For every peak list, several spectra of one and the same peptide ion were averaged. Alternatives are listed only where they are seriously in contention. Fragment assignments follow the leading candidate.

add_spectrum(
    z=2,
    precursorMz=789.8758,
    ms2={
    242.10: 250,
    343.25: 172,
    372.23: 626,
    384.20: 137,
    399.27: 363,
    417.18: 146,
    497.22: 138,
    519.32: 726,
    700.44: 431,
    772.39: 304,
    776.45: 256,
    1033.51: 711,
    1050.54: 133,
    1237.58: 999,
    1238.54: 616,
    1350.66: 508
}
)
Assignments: y4 (372.23), y5 +F (519.32), y8 +GAE (776.45), y10 +C[+57.0215]P (1033.51), y12 +GF (1237.58), y13 +I (1350.66), b4 (399.27), y12+i (1238.54)
Assignment: PMIGFC[+57.0215]PGAEFGPAK [99%]
Mods: carbamidomethylation on C6; Chemical formula: C72H107N17O19S2; Monoisotopic mass: 1577.7371 Da; From protein: Lipopolysaccharide heptosyltransferase 2 (waaF, P37692)

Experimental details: The specimen is from Escherichia coli. MS/MS fragmentation: HCD. Fragment masses are of low resolution, good to about 0.5 m/z.